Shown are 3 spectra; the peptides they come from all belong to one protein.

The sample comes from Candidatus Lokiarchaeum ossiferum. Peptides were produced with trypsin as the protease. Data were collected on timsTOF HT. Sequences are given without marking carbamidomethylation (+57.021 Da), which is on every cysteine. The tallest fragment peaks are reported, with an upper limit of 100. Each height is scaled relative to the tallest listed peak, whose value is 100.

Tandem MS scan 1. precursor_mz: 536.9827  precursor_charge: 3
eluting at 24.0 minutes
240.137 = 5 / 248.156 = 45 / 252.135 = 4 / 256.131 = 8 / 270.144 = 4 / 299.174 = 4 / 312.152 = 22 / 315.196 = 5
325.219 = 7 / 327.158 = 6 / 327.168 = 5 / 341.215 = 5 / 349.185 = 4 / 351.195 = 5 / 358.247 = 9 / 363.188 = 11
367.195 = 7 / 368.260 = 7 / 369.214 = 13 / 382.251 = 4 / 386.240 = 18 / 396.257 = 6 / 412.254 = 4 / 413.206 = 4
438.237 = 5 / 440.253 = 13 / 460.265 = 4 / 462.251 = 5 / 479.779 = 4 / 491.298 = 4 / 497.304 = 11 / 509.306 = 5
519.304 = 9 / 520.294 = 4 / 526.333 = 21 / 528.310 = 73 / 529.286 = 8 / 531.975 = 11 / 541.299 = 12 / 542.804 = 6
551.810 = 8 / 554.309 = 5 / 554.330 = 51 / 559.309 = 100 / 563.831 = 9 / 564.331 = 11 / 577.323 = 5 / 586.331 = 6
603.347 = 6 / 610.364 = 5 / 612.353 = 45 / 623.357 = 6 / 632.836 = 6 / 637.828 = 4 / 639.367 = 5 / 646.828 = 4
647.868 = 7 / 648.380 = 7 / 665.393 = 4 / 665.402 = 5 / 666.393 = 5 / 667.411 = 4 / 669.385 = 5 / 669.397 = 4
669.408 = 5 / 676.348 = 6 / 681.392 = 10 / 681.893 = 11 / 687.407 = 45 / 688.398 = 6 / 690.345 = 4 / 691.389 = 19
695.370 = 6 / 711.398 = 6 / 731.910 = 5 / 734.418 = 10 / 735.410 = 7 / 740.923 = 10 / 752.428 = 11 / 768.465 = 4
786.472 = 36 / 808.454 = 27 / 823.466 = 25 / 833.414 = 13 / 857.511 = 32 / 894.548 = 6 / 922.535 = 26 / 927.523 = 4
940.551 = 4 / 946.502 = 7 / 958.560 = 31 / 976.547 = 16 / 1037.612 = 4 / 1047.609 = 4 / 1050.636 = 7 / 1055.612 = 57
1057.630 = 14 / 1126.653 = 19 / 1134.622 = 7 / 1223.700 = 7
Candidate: KVSAPAPTAVKPVDTK
Est. probability: 0.99
Assigned peaks: int(APT-H2O) at 252.135 | int(SAP) at 256.131 | int(APT) at 270.144 | int(SAPA) at 327.168 | a4 at 358.247 | y3 at 363.188 | int(PAPT) at 367.195 | b4-NH3 at 369.214 | b4 at 386.240 | int(PVDT) at 413.206 | int(PAPTA) at 438.237 | int(KPVD) at 440.253 | y4 at 462.251 | y9^2+ at 479.779 | y10-H2O^2+ at 519.304 | a6 at 526.333 | y10^2+ at 528.310 | y5-H2O at 541.299 | b6 at 554.330 | y5 at 559.309 | y11^2+ at 563.831 | y11^2+ M+1 at 564.331 | y12-H2O^2+ at 603.347 | y12^2+ at 612.353 | y13-NH3^2+ at 639.367 | y13^2+ at 647.868 | y6-H2O at 669.397 | b14^2+ at 681.392 | b14^2+ M+1 at 681.893 | y6 at 687.407 | y14^2+ at 691.389 | b15^2+ at 731.910 | b8-H2O at 734.418 | b8-NH3 at 735.410 | y15^2+ at 740.923 | b8 at 752.428 | y7-H2O at 768.465 | y7 at 786.472 | b9 at 823.466 | y8 at 857.511 | b10 at 922.535 | y9-H2O at 940.551 | y9 at 958.560 | y10-H2O at 1037.612 | b11 at 1050.636 | y10 at 1055.612 | y11 at 1126.653 | y12 at 1223.700

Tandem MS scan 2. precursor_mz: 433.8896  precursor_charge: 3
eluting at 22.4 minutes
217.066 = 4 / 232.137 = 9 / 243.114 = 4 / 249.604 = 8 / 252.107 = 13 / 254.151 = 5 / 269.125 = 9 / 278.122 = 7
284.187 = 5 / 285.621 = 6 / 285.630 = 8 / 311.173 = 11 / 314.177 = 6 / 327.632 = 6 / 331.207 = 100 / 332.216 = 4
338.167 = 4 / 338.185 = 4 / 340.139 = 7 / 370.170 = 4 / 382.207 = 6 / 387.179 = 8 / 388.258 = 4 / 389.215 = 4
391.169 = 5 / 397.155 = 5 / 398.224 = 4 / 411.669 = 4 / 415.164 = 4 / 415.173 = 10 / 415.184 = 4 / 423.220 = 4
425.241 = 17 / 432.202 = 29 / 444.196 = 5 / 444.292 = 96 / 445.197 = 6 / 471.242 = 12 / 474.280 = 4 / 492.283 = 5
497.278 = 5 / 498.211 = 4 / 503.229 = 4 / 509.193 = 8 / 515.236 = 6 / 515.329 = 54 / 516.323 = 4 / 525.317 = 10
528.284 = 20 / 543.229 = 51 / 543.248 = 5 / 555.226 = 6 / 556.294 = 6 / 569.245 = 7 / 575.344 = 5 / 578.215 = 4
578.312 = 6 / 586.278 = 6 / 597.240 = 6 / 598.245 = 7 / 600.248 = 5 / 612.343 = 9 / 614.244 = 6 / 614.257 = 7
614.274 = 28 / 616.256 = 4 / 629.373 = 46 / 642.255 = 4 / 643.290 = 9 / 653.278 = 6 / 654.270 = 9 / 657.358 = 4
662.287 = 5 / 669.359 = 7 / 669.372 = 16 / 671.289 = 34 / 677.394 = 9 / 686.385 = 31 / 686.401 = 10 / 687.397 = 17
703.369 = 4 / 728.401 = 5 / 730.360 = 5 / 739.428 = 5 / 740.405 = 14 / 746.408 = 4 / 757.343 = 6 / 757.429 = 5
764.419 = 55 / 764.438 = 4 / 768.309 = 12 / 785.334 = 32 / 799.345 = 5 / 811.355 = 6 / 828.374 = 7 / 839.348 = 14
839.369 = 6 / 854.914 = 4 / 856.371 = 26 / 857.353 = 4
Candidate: GHGYQAGNAIVGR
Est. probability: 0.99
Assigned peaks: y2 at 232.137 | b3 at 252.107 | y3-NH3 at 314.177 | b7-NH3^2+ at 327.632 | y3 at 331.207 | a4 at 387.179 | b4-H2O at 397.155 | b4 at 415.173 | y4 at 444.292 | a5 at 515.236 | y5 at 515.329 | b5 at 543.229 | b6-NH3 at 597.240 | y6-NH3 at 612.343 | b6 at 614.274 | y6 at 629.373 | a7 at 643.290 | b7-H2O at 653.278 | b7-NH3 at 654.270 | y7-NH3 at 669.372 | b7 at 671.289 | y7 at 686.401 | y8-NH3 at 740.405 | y8 at 757.429 | b8-NH3 at 768.309 | b8 at 785.334 | a9 at 828.374 | b9-NH3 at 839.348 | b9 at 856.371

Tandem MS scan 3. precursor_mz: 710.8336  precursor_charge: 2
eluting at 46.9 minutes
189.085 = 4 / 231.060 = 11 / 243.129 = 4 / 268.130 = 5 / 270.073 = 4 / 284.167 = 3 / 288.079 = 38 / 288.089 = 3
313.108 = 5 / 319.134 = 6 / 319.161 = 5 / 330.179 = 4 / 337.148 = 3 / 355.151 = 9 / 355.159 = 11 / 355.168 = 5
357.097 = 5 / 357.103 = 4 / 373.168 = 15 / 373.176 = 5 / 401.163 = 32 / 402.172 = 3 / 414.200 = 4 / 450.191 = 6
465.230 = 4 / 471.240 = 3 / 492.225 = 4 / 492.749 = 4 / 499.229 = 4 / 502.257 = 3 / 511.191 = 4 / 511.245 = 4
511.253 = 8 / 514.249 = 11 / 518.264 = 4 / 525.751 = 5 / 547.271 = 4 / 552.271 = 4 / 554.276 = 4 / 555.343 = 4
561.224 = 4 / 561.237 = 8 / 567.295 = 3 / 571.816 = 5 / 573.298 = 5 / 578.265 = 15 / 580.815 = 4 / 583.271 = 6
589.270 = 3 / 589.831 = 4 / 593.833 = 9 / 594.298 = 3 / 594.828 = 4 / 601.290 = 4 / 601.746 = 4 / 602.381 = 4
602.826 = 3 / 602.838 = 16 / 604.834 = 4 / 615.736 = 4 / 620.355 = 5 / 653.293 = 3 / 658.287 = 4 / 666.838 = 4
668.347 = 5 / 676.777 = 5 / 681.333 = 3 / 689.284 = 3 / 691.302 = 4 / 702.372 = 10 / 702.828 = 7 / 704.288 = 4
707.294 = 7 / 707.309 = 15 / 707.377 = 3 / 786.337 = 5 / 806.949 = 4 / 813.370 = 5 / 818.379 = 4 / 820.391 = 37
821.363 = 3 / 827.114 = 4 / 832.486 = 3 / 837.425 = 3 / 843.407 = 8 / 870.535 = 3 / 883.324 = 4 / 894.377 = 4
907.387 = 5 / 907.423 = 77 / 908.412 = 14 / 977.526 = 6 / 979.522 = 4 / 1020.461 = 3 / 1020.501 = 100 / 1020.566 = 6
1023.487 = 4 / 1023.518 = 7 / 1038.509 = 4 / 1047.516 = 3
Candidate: DDGILSLEQMDGK
Est. probability: 0.99
Assigned peaks: b2 at 231.060 | b3-H2O at 270.073 | b3 at 288.079 | y3 at 319.161 | b4 at 401.163 | b5 at 514.249 | y5-NH3 at 561.237 | y10^2+ at 567.295 | y5 at 578.265 | b6-H2O at 583.271 | b6 at 601.290 | y6-H2O at 689.284 | y6 at 707.309 | y7 at 820.391 | b8 at 843.407 | y8 at 907.423 | y9 at 1020.501

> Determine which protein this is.
Gelsolin-like domain-containing protein (NEF87_004609, A0ABY6HXS0).

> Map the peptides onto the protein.
GHGYQAGNAIVGR (70-82), KVSAPAPTAVKPVDTK (151-166), DDGILSLEQMDGK (192-204).

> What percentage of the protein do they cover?
42/240 residues (18%).